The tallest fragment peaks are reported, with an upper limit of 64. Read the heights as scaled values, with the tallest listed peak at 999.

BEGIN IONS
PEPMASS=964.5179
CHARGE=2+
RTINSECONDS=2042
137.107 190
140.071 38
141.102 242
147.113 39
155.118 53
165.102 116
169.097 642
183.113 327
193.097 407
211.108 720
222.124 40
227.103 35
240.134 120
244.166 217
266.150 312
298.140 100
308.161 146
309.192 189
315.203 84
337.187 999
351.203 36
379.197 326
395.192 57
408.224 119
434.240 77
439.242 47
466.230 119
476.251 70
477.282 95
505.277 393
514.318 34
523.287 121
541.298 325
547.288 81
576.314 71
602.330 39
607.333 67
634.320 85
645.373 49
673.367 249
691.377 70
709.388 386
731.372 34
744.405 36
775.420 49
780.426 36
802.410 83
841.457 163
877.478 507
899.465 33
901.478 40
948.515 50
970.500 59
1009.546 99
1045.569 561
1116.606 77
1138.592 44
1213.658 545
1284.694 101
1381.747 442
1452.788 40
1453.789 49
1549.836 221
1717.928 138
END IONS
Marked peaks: {"147.113": "y1", "244.166": "y2", "315.203": "y3", "541.298": "y5", "709.388": "y7", "780.426": "y8", "877.478": "y9", "948.515": "y10", "1045.569": "y11", "523.287": "y11++", "1116.606": "y12", "1213.658": "y13", "607.333": "y13++", "1284.694": "y14", "1381.747": "y15", "691.377": "y15++", "1452.788": "y16", "1549.836": "y17", "775.420": "y17++", "1717.928": "y19", "140.071": "b1", "211.108": "b2", "308.161": "b3", "379.197": "b4", "476.251": "b5", "547.288": "b6", "193.097": "b2-H2O", "183.113": "a2", "351.203": "a4", "141.102": "int(AP-CO)", "169.097": "int(AP)", "227.103": "int(PE)", "240.134": "int(APA)", "266.150": "int(PAP)", "298.140": "int(APE)", "337.187": "int(APAP)", "395.192": "int(PAPE)", "434.240": "int(PAPAP)", "466.230": "int(PAPEA)", "505.277": "int(PAPAPA)", "1453.789": "y16 isotope"}
Shortlist:
1. (ac)-PAPAPAPAPAPAPAPAPEAPK (99%)
PTMs: acetylation on the N-terminus
Theoretical neutral mass: 1927.0203 Da
Error: +0.5 ppm
Matched intensity: 83%
Protein: Myosin light chain 4 (MYL4, P12829)
Measured neutral mass: 1927.021 Da
Order not shown by the fragments: P15-A16, P17-E18

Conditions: Taxon: Homo sapiens. Proteins were proteolysed with trypsin. MS2 fragmentation method: HCD.